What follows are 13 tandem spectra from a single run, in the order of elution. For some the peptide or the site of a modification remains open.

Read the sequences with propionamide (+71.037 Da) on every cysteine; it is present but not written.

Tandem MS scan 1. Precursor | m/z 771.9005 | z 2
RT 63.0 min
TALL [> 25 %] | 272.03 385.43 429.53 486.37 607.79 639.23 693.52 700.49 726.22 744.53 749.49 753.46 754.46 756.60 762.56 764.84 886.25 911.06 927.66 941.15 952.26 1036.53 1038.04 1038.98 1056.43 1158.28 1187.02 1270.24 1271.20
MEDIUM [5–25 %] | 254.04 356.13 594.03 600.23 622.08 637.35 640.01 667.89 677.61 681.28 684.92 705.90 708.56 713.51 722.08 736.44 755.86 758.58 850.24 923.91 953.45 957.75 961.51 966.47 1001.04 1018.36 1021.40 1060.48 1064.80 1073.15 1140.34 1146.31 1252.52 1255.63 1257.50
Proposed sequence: GVQANDADATLTLPR via the M+1 peak 99%
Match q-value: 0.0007
Organism: Eubacterium maltosivorans
Peak assignments:
  762.56 prec-H2O++
  385.43 y3+
  886.25 y8+
  486.37 y4+
  700.49 y6+
  1056.43 b11+
  272.03 y2+
  639.23 b7-NH3+
  693.52 y13++
  356.13 b4+
  957.75 y9+
  594.03 y11++
  1257.50 y12+
  254.04 y2-H2O+
  1252.52 b13-H2O+

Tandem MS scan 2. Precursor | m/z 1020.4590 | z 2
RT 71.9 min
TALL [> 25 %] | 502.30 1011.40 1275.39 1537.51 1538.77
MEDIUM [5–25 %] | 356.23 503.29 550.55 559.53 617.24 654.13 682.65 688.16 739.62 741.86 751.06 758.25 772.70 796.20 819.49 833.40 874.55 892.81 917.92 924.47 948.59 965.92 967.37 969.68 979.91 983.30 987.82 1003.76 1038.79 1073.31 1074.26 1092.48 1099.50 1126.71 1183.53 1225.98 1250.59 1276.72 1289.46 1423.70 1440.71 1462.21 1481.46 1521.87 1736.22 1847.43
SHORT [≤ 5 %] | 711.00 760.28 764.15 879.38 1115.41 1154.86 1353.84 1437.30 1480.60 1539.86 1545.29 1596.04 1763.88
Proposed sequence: MGRVDEGNTLSDFDPEEK via the M+1 peak 95%
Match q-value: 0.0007
Organism: Eubacterium maltosivorans
Peak assignments:
  1537.51 b14+
  502.30 y4+
  1275.39 b12+
  1073.31 b10+
  503.29 y4+ 13C
  688.16 b6+
  617.24 y5+
  1074.26 b10+ 13C
  1480.60 y13+
  879.38 y7+
  764.15 y6+

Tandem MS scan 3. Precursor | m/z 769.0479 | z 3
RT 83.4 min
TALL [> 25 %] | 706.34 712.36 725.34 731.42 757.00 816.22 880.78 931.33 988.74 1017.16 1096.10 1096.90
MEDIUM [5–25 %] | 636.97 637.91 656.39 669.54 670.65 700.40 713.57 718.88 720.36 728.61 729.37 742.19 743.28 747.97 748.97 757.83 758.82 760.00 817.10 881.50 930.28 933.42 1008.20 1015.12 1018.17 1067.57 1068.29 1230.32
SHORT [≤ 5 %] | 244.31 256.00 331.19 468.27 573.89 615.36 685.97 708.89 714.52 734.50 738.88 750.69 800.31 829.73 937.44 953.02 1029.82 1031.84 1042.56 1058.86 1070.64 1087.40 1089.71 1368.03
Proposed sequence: IGTGDTECALGGETVLFRHEK via the M+1 peak 99%
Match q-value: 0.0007
Organism: Eubacterium maltosivorans
Peak assignments:
  931.33 y16++
  712.36 y19+++
  988.74 y17++
  1096.10 y20++
  731.42 y20+++
  1017.16 y18++
  816.22 y14++
  880.78 y15++
  1067.57 y19++
  656.39 b7-H2O+
  1015.12 b19++
  636.97 y11++
  244.31 a3+
  573.89 b12++

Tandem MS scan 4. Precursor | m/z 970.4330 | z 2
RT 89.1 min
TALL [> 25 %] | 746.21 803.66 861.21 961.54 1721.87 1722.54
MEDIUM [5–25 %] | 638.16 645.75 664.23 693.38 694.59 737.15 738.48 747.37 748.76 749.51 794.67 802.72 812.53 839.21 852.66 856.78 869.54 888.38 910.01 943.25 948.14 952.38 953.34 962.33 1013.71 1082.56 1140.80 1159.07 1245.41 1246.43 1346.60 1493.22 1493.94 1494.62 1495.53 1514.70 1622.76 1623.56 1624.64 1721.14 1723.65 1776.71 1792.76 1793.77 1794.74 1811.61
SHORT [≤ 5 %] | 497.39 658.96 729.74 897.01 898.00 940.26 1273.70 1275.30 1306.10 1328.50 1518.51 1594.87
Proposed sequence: SMDDSEFNRYTFEVAK via the M+1 peak 98%
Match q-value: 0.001
Organism: Eubacterium maltosivorans
Peak assignments:
  746.21 y12++
  803.66 y13++
  1721.87 b14+
  861.21 y14++
  1622.76 b13+
  1346.60 b11+
  1793.77 b15+ 13C
  694.59 y6+
  1082.56 b9+
  1792.76 b15+
  1493.94 b12+
  1245.41 b10+
  794.67 y13-H2O++ or b7-H2O+
  1246.43 b10+ 13C
  1013.71 y8+
  812.53 b7+
  638.16 y10++
  1328.50 b11-H2O+

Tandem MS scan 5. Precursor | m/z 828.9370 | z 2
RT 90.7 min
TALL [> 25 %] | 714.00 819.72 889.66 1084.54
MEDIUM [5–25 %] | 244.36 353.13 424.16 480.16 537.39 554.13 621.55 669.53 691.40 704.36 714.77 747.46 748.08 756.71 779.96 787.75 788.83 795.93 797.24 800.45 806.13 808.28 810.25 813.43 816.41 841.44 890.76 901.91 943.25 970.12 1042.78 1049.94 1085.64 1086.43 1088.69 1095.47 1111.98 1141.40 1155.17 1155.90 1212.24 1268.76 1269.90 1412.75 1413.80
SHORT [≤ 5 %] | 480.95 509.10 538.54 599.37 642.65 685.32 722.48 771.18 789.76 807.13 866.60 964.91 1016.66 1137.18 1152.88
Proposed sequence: NDGTLAPELIKEMPK via the M+1 peak 98%
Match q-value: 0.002
Organism: Eubacterium maltosivorans
Peak assignments:
  1084.54 y9+
  819.72 prec-H2O++
  714.00 y13++
  1155.90 y10+
  1412.75 b13+
  1085.64 y9+ 13C
  1413.80 b13+ 13C
  841.44 y7-NH3+
  1268.76 y11+
  669.53 b7+
  244.36 y2+
  554.13 b6-H2O+
  685.32 y12++

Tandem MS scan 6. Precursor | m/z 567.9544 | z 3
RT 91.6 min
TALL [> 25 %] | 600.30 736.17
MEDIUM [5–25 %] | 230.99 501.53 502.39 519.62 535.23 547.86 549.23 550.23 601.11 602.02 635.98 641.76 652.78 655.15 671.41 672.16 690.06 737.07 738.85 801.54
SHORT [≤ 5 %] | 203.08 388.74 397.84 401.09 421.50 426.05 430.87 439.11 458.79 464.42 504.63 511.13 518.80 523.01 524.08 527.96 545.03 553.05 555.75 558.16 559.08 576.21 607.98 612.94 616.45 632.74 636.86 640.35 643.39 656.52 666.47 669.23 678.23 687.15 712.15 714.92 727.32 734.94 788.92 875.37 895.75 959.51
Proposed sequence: VMEAAPYDKFQFVR via the M+1 peak 99%
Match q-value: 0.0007
Organism: Eubacterium maltosivorans
Peak assignments:
  736.17 y12++
  600.30 y9++
  801.54 y13++
  671.41 y11++
  635.98 y10++
  230.99 b2+
  549.23 y4+
  203.08 a2+

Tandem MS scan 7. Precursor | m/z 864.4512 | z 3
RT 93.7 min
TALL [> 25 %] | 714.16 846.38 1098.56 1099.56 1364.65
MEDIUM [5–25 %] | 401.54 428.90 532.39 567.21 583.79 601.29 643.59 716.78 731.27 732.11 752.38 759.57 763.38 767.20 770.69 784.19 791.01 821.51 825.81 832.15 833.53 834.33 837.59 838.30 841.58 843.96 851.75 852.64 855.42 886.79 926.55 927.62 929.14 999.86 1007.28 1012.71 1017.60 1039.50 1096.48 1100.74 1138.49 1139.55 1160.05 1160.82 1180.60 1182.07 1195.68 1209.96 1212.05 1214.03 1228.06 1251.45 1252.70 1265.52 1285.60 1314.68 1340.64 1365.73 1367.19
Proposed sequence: TFYRDQDIVILKPQN[+0.9840]PNFEPR 35% or TFYRDQDIVILKPQNPNFEPR via the M+1 peak 25% or TFYRDQDIVILKPQ[+0.9840]NPNFEPR 25%
The extra dalton could be deamidation or an isotope peak.
Organism: Eubacterium maltosivorans
Peak assignments (top candidate):
  1364.65 b11+
  759.57 y6+
  926.55 b7+
  1138.49 b9+
  1251.45 b10+
  1012.71 y17++
  1160.82 b19++
  1365.73 b11+ 13C
  1039.50 b8+
  1139.55 b9+ 13C
  1340.64 y11+
  833.53 y14++
  927.62 b7+ 13C

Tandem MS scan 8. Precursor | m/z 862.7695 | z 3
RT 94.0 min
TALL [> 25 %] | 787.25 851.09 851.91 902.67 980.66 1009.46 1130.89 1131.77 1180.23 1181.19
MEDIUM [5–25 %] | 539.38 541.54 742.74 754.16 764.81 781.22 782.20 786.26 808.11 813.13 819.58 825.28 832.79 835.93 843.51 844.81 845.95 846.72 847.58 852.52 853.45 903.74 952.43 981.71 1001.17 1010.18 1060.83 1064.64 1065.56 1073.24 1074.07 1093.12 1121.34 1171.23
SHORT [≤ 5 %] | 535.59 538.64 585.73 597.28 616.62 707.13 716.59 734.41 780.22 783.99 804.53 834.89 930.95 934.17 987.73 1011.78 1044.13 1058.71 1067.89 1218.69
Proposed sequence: ILVDQGGVDNYQDAAGNWIQRPR via the M+1 peak 65% or ILVDQGGVDNYQDAAGN[+0.9840]WIQRPR 15%
The extra dalton could be deamidation or an isotope peak.
Organism: Eubacterium maltosivorans
Peak assignments (top candidate):
  1130.89 y20++
  1009.46 y18++
  1180.23 y21++
  902.67 y15++
  787.25 y21+++
  980.66 y17++
  1073.24 y19++
  952.43 y16++ or y7-NH3+
  835.93 y14-H2O++
  844.81 y14++
  1171.23 y21-H2O++

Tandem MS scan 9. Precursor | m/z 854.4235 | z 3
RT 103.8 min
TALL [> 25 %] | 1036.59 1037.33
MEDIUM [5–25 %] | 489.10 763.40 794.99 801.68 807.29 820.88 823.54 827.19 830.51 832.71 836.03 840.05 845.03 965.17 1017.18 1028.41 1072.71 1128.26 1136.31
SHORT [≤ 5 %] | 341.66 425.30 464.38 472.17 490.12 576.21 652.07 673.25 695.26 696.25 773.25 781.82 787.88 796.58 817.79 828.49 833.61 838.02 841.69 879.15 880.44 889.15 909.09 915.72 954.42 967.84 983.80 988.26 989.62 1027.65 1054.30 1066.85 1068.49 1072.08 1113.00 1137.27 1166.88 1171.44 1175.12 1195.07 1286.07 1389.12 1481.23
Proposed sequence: AAM[+15.9949]QAPSAGNQQPWEFIVVEDKK via the M+1 peak 90%
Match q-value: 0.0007
Organism: Eubacterium maltosivorans
Peak assignments:
  1036.59 y18++
  489.10 b5+
  1136.31 y20++
  823.54 y13++
  1028.41 y18-NH3++
  830.51 y7+
  1072.08 y19++
  988.26 y17++
  909.09 y15++
  880.44 y14++
  1171.44 b12+
  673.25 b7+
  472.17 b5-NH3+
  490.12 b5+ 13C

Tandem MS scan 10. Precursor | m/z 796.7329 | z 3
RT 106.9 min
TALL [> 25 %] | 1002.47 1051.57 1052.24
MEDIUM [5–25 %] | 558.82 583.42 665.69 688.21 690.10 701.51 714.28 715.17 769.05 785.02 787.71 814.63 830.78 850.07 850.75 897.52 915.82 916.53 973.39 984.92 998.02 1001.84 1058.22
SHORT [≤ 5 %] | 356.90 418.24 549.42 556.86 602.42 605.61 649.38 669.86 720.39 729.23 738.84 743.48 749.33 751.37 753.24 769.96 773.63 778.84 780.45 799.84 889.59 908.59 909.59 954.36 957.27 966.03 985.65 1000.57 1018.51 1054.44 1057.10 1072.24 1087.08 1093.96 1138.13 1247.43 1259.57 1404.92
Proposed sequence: ADVVGDMVNVQGLADAEDEAKLK via the M+1 peak 90%
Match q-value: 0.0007
Organism: Eubacterium maltosivorans
Peak assignments:
  1002.47 y19++
  1051.57 y20++
  915.82 y17++
  787.71 b8+
  701.51 y20+++
  850.75 y16++
  688.21 b7+
  1259.57 y12+
  1018.51 y9+

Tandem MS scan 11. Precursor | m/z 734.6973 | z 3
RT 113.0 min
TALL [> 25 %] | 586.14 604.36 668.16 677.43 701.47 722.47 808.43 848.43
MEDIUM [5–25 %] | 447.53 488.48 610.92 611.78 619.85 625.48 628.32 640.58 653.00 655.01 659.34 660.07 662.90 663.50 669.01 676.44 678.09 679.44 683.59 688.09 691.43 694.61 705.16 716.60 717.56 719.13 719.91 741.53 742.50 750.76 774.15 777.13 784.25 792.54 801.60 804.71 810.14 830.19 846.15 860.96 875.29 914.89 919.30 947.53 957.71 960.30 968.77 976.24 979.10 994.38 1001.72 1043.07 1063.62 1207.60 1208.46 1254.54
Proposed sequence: AHELDLLTTPYVFDPDQAR via the M+1 peak 99%
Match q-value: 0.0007
Organism: Eubacterium maltosivorans
Peak assignments:
  848.43 y7+
  604.36 y10++
  808.43 b14++
  701.47 y6+
  677.43 b12++
  586.14 y5+
  655.01 y11++
  792.54 b7+
  994.38 b9+
  947.53 y8+
  1207.60 y10+
  1254.54 b11+
  1208.46 y10+ 13C
  679.44 b6+
  914.89 b16++
  447.53 b8++

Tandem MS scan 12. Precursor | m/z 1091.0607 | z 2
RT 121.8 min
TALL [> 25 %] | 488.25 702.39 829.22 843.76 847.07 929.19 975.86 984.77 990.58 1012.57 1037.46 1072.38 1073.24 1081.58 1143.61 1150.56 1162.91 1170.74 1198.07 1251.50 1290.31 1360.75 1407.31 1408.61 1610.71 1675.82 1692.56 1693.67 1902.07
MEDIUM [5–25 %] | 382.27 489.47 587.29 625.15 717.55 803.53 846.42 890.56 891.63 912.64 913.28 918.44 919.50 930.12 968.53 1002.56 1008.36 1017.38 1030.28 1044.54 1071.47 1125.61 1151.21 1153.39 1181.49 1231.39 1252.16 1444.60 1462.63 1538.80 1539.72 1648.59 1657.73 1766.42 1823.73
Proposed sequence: VISGGPMMGVTLFSTDVPIMK via the M+1 peak 99%
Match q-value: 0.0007
Organism: Eubacterium maltosivorans
Peak assignments:
  1693.67 b17+ 13C
  1692.56 b17+
  488.25 y4+
  1037.46 y9+
  929.19 b10+
  1251.50 y11+
  1407.31 y13+
  1143.61 b12+
  984.77 y19++
  702.39 y6+
  1150.56 y10+
  1290.31 b13+
  1081.58 prec-H2O++
  1125.61 b12-H2O+
  1538.80 y14+
  587.29 y5+
  890.56 y8+
  912.64 y17++
  803.53 y7+
  1823.73 y17+
  930.12 b10+ 13C
  1030.28 b11+
  1539.72 y14+ 13C

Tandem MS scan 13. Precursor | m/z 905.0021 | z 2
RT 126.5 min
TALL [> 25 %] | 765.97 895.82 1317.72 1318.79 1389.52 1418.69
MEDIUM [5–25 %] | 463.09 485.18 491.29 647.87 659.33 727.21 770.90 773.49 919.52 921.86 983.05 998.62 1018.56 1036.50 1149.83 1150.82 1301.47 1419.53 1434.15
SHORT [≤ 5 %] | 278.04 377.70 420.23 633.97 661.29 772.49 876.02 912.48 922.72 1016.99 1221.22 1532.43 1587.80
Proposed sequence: YIITPAIFDILENTGK via the M+1 peak 99%
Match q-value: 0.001
Organism: Eubacterium maltosivorans
Peak assignments:
  1317.72 y12+
  895.82 prec-H2O++
  1418.69 y13+
  1318.79 y12+ 13C
  1419.53 y13+ 13C
  1036.50 y9+
  1018.56 y9-H2O+
  659.33 b6+
  491.29 b4+
  919.52 b8+
  1587.80 b14-NH3+
  772.49 b7+
  661.29 y6+

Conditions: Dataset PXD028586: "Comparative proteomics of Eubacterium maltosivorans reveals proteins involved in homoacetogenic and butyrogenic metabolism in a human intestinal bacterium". The sample was obtained from Eubacterium maltosivorans. Eubacterium maltosivorans, a human intestinal acetogen, was grown on lactate plus acetate, on H2/CO2, or on glucose to find proteins involved in lactate use and in the Wood-Ljungdahl pathway. Cell proteomes from each growth condition (three biological replicates each) were compared. Cells harvested at late exponential phase; in-stage-tip preparation with DTT reduction, acrylamide alkylation, on-tip trypsin digestion on C18 membranes; nanoLC-MS/MS on an LTQ-Orbitrap XL. Protease for the digest: trypsin. How were the ions fragmented? By CID. Expect fragment mass errors of up to 0.5 m/z.